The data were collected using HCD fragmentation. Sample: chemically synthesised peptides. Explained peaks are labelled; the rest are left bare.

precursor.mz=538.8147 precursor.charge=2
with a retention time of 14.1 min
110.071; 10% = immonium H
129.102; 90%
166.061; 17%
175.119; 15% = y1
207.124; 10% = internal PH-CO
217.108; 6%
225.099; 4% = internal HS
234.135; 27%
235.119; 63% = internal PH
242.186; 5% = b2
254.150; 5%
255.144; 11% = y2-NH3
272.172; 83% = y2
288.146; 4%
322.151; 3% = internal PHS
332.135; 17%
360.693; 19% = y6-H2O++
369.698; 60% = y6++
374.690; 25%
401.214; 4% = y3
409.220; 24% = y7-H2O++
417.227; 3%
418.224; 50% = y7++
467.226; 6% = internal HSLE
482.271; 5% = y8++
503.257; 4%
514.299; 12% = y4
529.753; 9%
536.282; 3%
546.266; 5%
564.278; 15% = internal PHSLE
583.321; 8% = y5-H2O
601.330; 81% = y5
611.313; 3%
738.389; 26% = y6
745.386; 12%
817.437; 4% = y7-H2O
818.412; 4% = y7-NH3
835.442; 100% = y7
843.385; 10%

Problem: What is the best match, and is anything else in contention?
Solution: LKPHSLEPR (prob. 99%)

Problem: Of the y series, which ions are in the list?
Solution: y1, y2, y3, y4, y5, y6, y7 and y8.

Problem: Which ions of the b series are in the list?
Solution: b2.